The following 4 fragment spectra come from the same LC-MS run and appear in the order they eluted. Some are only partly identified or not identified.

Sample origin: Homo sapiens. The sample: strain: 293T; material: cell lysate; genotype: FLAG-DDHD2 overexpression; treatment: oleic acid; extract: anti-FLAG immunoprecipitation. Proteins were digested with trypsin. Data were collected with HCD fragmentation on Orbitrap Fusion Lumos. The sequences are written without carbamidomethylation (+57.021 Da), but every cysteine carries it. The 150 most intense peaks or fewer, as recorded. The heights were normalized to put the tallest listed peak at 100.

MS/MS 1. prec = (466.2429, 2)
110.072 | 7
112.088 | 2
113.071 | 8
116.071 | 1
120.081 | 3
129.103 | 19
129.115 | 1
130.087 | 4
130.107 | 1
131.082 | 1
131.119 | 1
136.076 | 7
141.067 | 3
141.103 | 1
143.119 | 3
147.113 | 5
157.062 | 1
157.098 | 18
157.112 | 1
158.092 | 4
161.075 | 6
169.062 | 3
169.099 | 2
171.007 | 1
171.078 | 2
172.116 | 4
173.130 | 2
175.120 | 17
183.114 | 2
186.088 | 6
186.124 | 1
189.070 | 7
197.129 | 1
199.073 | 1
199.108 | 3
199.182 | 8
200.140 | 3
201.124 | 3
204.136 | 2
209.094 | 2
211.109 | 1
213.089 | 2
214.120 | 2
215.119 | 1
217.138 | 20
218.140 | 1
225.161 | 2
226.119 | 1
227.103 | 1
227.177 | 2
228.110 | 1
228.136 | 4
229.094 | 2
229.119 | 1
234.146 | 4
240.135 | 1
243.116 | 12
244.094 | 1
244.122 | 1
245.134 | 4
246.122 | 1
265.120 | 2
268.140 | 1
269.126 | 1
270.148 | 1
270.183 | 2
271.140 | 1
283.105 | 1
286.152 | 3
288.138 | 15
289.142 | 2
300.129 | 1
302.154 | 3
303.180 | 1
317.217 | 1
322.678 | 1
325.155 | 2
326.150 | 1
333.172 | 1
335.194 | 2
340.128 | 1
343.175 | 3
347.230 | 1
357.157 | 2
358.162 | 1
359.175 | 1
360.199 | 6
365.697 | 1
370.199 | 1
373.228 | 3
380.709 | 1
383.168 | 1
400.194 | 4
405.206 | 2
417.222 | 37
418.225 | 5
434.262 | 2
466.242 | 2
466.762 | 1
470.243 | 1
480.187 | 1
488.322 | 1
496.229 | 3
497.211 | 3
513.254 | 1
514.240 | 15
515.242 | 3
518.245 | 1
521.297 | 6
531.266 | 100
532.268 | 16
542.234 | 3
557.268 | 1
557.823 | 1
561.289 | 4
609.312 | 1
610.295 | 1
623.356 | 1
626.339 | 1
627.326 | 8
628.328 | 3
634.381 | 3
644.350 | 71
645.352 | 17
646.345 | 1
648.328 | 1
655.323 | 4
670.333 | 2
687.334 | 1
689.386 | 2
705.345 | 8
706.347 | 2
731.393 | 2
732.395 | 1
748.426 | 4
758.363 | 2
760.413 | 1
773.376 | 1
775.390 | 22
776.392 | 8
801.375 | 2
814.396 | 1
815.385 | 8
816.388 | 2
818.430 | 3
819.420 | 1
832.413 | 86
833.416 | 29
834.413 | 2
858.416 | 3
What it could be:
#1 VGMLNGGQR: very strong
Calculated mass: 930.4705 Da
Assignments: 531.27: y5 | 832.41: y8 | 644.35: y6 | 417.22: y4 | 833.42: y8 13C | 775.39: y7 | 217.14: internal ML-28 | 129.10: a2 | 157.10: b2 | 645.35: y6 13C | 175.12: y1 | 532.27: y5 13C | 514.24: y5-17 | 288.14: b3 | 776.39: y7 13C | 815.39: y8-17 | 627.33: y6-17 | 189.07: internal GM | 186.09: internal GQ | 360.20: y3 | 161.08: internal GM-28 | 418.23: y4 13C | 400.19: y4-17 | 228.14: internal LN | 158.09: y1-17 | 245.13: internal ML | 286.15: y2-17 | 200.14: internal LN-28 | 302.15: internal GML | 515.24: y5-17 13C | 628.33: y6-17 13C | 343.18: y3-17 | 834.41: y8 13C2 | 466.24: precursor^2+ | 758.36: y7-17 | 112.09: immonium R-17 | 289.14: b3 13C | 229.09: internal NGG | 816.39: y8-17 13C | 303.18: y2 | 218.14: internal ML-28 13C | 130.11: a2 13C | 359.18: internal MLN | 129.12: immonium R | 322.68: y6^2+

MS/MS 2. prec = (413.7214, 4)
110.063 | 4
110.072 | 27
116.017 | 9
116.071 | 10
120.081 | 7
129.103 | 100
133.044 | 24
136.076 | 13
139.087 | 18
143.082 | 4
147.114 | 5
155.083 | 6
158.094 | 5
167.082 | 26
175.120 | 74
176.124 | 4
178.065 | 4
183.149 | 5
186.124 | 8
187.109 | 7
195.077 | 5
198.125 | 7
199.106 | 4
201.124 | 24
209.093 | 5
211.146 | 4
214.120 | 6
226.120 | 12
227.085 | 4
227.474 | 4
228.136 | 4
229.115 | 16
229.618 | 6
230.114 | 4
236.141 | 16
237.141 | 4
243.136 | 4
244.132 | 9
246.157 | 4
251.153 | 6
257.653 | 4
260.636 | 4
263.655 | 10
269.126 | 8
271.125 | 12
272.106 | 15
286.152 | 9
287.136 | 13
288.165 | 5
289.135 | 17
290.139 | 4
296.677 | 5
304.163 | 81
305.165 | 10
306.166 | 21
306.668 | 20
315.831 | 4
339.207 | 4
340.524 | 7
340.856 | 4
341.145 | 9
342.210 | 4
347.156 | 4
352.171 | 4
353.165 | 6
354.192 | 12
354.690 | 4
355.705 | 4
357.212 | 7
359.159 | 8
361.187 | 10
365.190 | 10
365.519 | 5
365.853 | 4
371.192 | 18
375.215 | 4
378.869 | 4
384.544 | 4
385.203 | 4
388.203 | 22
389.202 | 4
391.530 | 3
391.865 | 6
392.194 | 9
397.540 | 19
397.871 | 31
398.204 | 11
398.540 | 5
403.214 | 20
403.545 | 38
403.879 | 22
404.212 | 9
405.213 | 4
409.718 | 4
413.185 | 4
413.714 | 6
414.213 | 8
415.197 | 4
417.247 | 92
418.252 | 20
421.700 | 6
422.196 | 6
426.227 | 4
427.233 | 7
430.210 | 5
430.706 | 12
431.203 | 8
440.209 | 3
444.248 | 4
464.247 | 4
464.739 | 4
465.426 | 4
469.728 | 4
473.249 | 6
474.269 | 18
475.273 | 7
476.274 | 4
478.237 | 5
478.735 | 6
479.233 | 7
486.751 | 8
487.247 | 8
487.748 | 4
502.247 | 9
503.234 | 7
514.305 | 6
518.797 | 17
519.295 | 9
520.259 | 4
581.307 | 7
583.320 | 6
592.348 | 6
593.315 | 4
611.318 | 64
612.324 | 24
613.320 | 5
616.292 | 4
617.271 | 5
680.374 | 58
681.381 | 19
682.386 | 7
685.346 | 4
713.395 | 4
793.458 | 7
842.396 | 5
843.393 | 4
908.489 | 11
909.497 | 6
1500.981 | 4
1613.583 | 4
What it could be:
#1 CKVNNKDLPS(-h2o)PIER: strong
Calculated mass: 1650.8512 Da
Assignments: 417.25: y3 | 304.16: y2 | 175.12: y1 | 680.37: y6 | 133.04: a1 | 388.20: b3 | 418.25: y3 13C | 681.38: y6 13C | 289.14: b2 | 518.80: y9^2+ | 272.11: b2-17 | 287.14: y2-17 | 271.13: b2-18 | 908.49: y8 | 305.17: y2 13C | 519.30: y9^2+ 13C | 502.25: b4 | 286.15: y2-18 | 486.75: b8^2+ | 793.46: y7 | 682.39: y6 13C2 | 357.21: internal KDL | 909.50: y8 13C | 421.70: b7-17^2+ | 514.31: y4 | 583.32: y5 | 842.40: b7-17 | 430.21: b7^2+ | 478.24: b8-17^2+ | 158.09: y1-17 | 616.29: b5 | 389.20: b3 13C | 843.39: b7-17 13C | 257.65: y4^2+ | 176.12: y1 13C | 290.14: b2 13C

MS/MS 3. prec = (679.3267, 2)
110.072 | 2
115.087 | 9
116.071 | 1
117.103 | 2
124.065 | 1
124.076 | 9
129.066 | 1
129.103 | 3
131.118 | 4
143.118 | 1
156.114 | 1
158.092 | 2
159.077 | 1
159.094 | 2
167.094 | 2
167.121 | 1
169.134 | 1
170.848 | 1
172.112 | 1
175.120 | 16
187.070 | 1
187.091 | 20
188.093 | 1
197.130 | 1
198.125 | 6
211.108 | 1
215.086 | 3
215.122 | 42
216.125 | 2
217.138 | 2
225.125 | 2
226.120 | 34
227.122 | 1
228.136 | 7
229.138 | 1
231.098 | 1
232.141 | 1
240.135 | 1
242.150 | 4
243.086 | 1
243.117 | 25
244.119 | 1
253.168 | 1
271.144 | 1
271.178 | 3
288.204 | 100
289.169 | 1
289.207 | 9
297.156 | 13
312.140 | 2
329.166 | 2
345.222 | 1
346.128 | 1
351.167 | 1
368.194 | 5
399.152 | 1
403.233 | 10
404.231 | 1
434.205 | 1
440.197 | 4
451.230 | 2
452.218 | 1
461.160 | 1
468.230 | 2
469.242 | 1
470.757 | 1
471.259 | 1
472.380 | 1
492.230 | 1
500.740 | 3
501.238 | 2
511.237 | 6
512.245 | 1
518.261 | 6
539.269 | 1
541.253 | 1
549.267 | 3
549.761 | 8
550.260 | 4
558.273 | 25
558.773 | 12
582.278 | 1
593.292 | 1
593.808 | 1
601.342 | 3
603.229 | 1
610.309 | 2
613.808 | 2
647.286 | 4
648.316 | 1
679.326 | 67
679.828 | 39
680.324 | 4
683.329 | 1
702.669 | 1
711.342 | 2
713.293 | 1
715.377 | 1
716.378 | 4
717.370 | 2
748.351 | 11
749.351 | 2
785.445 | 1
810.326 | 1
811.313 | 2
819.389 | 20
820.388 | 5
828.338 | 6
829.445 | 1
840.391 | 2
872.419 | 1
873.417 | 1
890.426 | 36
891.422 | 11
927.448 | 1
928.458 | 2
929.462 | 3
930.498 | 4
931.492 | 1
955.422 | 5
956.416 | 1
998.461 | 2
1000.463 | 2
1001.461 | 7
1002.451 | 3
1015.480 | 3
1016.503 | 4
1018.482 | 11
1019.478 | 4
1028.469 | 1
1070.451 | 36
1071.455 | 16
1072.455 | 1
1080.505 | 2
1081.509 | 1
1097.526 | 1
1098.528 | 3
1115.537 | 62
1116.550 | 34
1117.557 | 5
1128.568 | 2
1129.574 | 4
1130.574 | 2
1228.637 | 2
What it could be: none found

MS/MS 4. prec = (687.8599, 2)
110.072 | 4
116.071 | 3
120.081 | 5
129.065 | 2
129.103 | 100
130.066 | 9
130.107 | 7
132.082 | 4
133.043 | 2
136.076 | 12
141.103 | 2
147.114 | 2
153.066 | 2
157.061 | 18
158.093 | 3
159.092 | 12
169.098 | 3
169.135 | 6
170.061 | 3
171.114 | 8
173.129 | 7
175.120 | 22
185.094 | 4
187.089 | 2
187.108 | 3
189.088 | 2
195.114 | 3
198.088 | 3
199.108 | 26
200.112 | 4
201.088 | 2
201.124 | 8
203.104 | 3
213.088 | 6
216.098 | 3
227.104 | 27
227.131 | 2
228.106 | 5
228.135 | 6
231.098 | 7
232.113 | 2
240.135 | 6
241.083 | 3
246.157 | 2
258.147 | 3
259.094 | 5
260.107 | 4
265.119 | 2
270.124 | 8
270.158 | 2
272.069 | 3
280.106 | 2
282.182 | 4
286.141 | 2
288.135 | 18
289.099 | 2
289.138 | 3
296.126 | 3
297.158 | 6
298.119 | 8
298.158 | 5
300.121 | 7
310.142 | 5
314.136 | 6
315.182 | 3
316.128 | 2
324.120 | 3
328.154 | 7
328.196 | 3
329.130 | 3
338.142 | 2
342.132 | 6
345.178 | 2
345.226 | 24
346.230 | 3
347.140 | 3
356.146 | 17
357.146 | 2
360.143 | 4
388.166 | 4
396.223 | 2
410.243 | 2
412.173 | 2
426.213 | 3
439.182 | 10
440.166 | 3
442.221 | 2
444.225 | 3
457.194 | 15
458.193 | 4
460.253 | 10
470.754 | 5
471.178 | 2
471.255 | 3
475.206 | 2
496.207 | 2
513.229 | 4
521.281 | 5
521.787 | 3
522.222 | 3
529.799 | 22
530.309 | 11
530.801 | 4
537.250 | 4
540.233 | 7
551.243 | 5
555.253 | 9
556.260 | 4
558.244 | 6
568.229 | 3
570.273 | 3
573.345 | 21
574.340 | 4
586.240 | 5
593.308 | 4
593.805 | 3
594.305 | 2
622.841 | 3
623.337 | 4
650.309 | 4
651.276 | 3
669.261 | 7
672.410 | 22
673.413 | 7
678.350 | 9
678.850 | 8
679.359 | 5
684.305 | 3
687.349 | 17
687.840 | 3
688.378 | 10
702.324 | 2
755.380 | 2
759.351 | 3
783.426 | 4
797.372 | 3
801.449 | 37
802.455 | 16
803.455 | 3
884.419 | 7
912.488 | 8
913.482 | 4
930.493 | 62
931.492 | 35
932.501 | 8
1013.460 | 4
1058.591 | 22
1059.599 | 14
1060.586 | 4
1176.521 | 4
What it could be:
#1 EWKEEVLDAVR selected as M+1: very strong
Calculated mass: 1372.6987 Da
Assignments: 930.49: y8 | 801.45: y7 | 931.49: y8 13C | 345.23: y3 | 1058.59: y9 | 175.12: y1 | 672.41: y6 | 529.80: y9^2+ | 573.35: y5 | 288.14: a2 | 802.46: y7 13C | 1059.60: y9 13C | 159.09: immonium W | 460.25: y4 | 555.25: b4-18 | 678.35: precursor-18^2+ | 912.49: y8-18 | 298.12: b2-18 | 932.50: y8 13C2 | 678.85: precursor-18^2+ 13C | 673.41: y6 13C | 521.28: y9-17^2+ | 623.34: y10^2+ 13C | 556.26: b4-18 13C | 426.21: b3-18 | 521.79: y9-17^2+ 13C | 684.31: b5-18 | 346.23: y3 13C | 622.84: y10^2+ | 444.23: b3 | 289.14: a2 13C | 158.09: y1-17 | 803.46: y7 13C2 | 328.20: y3-17 | 316.13: b2 | 286.14: internal DAV